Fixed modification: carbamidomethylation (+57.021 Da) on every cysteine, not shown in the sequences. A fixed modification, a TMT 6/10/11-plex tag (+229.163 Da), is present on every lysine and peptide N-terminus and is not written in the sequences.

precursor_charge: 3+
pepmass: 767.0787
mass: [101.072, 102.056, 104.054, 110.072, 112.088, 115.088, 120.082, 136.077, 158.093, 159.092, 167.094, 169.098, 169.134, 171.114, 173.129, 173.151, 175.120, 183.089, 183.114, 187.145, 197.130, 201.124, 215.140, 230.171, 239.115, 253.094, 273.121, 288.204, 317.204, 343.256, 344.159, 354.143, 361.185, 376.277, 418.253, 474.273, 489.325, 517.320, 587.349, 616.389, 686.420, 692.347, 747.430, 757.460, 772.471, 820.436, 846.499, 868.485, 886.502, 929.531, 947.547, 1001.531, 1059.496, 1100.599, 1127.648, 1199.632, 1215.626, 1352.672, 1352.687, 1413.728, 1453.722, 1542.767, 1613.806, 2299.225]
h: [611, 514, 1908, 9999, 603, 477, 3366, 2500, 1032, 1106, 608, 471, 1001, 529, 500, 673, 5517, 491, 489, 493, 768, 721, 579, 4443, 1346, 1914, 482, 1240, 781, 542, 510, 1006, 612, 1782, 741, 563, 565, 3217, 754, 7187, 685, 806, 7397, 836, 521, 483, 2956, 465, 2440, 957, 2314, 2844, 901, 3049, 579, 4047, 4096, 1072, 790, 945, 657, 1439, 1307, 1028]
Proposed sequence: STVVMVTHDVDEAVLLADR
Match confidence: 99%
PTMs: only the fixed ones | Calculated mass: 2298.2092 Da | Error: +2.2 ppm | Explained intensity: 80% | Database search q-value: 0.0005 | Source protein: ABC transporter ATP-binding protein (H16_A0357, Q0KER3) | Neutral mass: 2298.214 Da | Order not shown by the fragments: A17-D18
Peak annotations:
- y1, 175.120
- y3, 361.185
- y4, 474.273
- y5, 587.349
- y6, 686.420
- y7, 757.460
- y8, 886.502
- y9, 1001.531
- y10, 1100.599
- y11, 1215.626
- y12, 1352.687
- y13, 1453.722
- b1, 317.204
- b2, 418.253
- b3, 517.320
- b4, 616.389
- b5, 747.430
- b6, 846.499
- b7, 947.547
- b9, 1199.632
- b11, 1413.728
- b12, 1542.767
- b13, 1613.806
- y1-17, 158.093
- y2-17, 273.121
- y3-17, 344.159
- y8-18, 868.485
- b7-18, 929.531
- a3, 489.325
- prec, 2299.225
- AV internal, 171.114
- TV-28 internal, 173.129
- TV-18 internal, 183.114
- TV internal, 201.124
- TH internal, 239.115
- HD internal, 253.094
- THD internal, 354.143
- Imm-E, 102.056
- Imm-M, 104.054
- Imm-H, 110.072
- Imm-R-17, 112.088
- cleaved tag, 230.171

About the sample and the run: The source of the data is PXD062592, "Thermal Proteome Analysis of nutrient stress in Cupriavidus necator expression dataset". Sample source (organism): Cupriavidus necator H16. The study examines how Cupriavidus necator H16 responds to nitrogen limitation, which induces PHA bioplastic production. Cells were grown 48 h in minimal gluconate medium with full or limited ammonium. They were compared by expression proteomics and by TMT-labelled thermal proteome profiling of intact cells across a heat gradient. Protease used: trypsin. The data come from Q Exactive. The peak lists were processed by MaxQuant, which moves fragments of known charge to their 1+ m/z.